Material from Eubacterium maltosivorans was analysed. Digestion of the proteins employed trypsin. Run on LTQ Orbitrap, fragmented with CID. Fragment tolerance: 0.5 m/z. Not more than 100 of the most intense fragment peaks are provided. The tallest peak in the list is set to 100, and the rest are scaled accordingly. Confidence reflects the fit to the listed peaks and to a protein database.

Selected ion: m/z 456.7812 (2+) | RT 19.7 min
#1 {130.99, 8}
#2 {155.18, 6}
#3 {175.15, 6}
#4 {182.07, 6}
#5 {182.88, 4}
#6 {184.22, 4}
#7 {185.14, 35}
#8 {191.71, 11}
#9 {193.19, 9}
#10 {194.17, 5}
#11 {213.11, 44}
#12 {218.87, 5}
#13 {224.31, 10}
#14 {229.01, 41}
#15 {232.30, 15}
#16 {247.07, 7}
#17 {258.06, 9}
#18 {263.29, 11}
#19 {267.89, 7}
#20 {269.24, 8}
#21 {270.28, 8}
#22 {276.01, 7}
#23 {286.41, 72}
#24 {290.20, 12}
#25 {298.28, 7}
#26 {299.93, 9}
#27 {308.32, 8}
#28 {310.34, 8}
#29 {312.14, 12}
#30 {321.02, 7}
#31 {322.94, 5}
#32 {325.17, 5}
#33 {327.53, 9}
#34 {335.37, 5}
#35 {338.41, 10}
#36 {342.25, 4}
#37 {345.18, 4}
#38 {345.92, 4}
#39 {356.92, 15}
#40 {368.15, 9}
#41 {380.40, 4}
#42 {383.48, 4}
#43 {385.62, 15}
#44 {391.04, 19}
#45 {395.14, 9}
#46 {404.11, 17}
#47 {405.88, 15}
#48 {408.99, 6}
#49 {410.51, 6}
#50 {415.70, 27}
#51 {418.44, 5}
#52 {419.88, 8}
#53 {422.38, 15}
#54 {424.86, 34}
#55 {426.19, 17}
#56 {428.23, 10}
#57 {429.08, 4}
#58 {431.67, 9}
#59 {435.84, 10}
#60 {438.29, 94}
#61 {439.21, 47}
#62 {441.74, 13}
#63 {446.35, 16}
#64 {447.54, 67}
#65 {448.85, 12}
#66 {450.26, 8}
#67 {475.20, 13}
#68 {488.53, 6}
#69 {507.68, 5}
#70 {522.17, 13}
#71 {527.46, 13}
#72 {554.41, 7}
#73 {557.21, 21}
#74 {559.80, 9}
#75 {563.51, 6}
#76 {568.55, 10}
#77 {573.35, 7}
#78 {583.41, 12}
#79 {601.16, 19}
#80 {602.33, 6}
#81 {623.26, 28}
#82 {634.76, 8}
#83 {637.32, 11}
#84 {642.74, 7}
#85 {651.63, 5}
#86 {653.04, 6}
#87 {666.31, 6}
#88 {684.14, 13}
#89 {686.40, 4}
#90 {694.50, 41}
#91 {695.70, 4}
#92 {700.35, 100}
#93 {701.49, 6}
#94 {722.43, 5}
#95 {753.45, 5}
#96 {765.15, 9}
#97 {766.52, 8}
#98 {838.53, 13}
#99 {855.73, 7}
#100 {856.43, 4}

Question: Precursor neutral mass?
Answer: Result 911.548 Da; calc: (m/z − 1.00728) × 2.

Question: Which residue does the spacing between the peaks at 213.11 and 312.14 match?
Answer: Delta = 99.03; match: valine (V) (residue mass 99.07).

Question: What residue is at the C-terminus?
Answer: Residue: lysine (K).

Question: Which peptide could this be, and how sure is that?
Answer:
#1 VIVYKYK (85%)
#2 something else (15%)

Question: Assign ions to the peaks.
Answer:
ion	m/z
a_2	185.14
b_2	213.11
b_3	312.14
y_3	438.29
precursor-H2O^2+	447.54
b_4	475.20
y_4	601.16
y_4 M+1	602.33
y_5	700.35
y_5 M+1	701.49
b_6	766.52

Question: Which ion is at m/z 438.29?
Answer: The annotation at m/z 438.29 is y_3, which stands for the last 3 residues (KYK), charge 1+.